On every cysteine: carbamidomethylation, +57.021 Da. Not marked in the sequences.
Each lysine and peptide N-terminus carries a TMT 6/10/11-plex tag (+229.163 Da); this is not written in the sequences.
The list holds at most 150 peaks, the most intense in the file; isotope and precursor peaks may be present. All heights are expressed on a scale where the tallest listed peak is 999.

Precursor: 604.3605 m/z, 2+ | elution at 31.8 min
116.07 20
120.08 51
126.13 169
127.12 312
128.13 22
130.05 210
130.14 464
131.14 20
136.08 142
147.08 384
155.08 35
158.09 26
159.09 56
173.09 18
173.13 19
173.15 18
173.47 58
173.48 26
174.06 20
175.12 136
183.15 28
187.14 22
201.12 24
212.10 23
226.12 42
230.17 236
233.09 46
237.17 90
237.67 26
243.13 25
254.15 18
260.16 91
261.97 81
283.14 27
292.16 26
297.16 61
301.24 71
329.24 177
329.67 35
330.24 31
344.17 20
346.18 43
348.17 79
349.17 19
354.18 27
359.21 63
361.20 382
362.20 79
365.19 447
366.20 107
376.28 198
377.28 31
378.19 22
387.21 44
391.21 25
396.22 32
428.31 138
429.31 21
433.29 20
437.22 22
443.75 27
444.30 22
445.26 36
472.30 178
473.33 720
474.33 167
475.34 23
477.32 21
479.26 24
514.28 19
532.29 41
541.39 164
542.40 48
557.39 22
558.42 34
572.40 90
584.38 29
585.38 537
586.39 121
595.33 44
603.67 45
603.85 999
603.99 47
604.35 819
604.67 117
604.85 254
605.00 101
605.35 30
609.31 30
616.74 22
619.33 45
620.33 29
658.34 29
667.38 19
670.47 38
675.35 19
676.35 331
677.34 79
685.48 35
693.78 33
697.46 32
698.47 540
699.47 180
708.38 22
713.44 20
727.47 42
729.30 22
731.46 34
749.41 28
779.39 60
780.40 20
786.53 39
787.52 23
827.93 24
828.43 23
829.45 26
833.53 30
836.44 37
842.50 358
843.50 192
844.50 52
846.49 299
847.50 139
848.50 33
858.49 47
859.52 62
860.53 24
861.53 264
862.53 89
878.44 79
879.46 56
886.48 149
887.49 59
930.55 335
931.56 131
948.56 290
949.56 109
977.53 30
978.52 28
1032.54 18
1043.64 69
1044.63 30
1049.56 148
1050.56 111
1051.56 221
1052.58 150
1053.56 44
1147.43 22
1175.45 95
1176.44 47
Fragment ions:
y1	147.08
y2	260.16
b1	359.21
b2	472.30
b3	585.38
b4	698.47
b5	861.53
b6	948.56
y2-NH3	243.13
b6-H2O	930.55
b7-H2O	1043.64
a2	444.30
a3	557.39
a4	670.47
a5	833.53
Imm-Y	136.08
tag ion	230.17
reporter ion	126.13
reporter ion	127.12
reporter ion	128.13
reporter ion	130.14
reporter ion	131.14
b3 iso1	586.39
b4 iso1	699.47
b5 iso1	862.53
b6-H2O iso1	931.56
b6 iso1	949.56
Leading candidate: EIIIYSLQ [firm]
Molecular formula: C54[13C]4H95N10[15N]O16 | Calculated mass: 1206.7063 Da | Mass error: +0.1 ppm | Intensity explained: 31% | Bonds covered: 7 of 7 | From protein: DNA-directed RNA polymerase subunit beta N-terminal section (rpoB1, Q8HTL6)

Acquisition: The sample was sourced from Chlamydomonas reinhardtii. Recorded for this sample: material: extracellular vesicles from culture medium. The digestion used trypsin. Run on Orbitrap Fusion, fragmented with HCD.